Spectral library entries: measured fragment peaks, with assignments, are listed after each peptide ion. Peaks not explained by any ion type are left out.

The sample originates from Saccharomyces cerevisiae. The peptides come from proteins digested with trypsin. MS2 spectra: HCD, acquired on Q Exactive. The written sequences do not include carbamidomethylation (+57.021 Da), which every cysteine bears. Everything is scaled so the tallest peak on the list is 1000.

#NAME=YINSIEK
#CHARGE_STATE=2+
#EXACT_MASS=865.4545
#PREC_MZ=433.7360
> pk 84.045 84 [imm(E-H2O)]
> pk 84.082 124 [imm(K-NH3)]
> pk 86.097 570 [imm(L/I)]
> pk 102.056 92 [imm(E)]
> pk 129.103 207 [y1-H2O]
> pk 130.087 51 [y1-NH3]
> pk 136.076 1000 [imm(Y)]
> pk 147.113 142 [y1]
> pk 249.160 495 [a2]
> pk 258.144 43 [y2-H2O]
> pk 276.155 73 [y2]
> pk 277.156 91 [b2]
> pk 315.165 48 [int INS]
> pk 389.240 34 [y3]
> pk 476.270 62 [y4]
> pk 573.289 46 [y5-NH3]
> pk 590.313 385 [y5]
> pk 703.400 131 [y6]
Confidence: confident, 99%

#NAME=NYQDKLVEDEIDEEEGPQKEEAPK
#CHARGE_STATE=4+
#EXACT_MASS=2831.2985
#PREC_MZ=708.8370
> pk 217.083 118 [int ED-CO]
> pk 229.120 125 [int VE]
> pk 244.165 292 [y2]
> pk 245.076 119 [int ED]
> pk 250.119 677 [a2]
> pk 278.114 241 [b2]
> pk 315.203 176 [y3]
> pk 492.262 218 [y9(2+)]
> pk 621.305 138 [y11(2+)]
> pk 685.828 148 [y12(2+)]
> pk 686.333 218 [y12(2+)+i]
> pk 743.340 1000 [y13(2+)]
> pk 762.377 280 [b6]
> pk 799.885 557 [y14(2+)]
> pk 809.719 160 [y21(3+)]
> pk 921.917 287 [y16(2+)]
> pk 983.515 166 [y9]
> pk 986.431 283 [y17(2+)]
> pk 986.936 439 [y17(2+)+i]
> pk 1035.983 205 [y18(2+)]
Confidence: confident, 99%